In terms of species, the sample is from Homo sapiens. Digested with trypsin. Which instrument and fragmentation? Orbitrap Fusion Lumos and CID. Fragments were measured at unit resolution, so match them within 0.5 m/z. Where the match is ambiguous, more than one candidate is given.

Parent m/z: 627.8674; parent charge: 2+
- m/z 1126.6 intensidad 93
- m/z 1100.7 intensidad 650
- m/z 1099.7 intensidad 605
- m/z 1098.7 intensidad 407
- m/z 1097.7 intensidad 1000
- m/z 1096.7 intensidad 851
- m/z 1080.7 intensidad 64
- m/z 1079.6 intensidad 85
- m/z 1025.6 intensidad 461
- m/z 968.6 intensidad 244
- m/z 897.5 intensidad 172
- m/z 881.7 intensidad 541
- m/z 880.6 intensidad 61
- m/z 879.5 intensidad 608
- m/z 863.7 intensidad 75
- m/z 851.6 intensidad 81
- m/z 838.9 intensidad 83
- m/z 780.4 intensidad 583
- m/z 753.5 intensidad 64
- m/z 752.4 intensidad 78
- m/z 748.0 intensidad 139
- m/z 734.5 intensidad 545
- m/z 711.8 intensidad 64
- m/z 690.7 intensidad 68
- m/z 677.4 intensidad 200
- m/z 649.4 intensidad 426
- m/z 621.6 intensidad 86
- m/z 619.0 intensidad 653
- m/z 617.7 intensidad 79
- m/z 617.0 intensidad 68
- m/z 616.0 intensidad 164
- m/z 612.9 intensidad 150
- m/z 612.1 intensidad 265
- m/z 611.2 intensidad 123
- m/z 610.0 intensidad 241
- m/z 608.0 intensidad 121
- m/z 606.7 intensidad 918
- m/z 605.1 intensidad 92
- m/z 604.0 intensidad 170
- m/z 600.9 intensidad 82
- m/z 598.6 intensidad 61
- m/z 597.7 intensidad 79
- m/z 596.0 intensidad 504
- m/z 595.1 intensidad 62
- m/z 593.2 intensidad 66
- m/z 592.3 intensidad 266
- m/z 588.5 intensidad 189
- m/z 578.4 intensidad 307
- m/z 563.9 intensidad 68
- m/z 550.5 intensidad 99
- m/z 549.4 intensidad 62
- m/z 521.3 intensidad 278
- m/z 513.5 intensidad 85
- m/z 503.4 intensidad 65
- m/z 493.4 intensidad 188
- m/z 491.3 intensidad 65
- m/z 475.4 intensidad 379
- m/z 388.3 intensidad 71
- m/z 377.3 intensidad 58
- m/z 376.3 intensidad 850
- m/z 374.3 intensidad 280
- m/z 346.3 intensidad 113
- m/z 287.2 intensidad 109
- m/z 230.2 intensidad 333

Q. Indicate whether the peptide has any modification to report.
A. Yes, the peptide carries a TMT 6/10/11-plex tag on the N-terminus and a TMT 6/10/11-plex tag on K8.

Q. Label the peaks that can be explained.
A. 376.3 [y1 +K(tmt)]; 475.4 [y2 +V]; 677.4 [y4 +AM]; 734.5 [y5 +G]; 881.7 [y6 +F]; 968.6 [y7 +S]; 287.2 [b1 +(tmt)-G]; 374.3 [b2 +S]; 521.3 [b3 +F]; 578.4 [b4 +G]; 649.4 [b5 +A]; 780.4 [b6 +M]; 879.5 [b7 +V]; 588.5 [y3-H2O]; 503.4 [b3-H2O]; 346.3 [a2]; 493.4 [a3]; 752.4 [a6]; 851.6 [a7]; 619.0 [p-H2O^2+]; 377.3 [y1 isotope]; 880.6 [b7 isotope]

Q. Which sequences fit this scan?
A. (tmt)-GSFGAMVK(tmt) - secure, 99%

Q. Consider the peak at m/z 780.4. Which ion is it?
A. That peak, m/z 780.4, is b6: the first 6 residues (GSFGAM), charge 1+.

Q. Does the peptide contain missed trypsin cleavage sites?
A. None were missed.

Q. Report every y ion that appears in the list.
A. y1, y2, y4, y5, y6 and y7.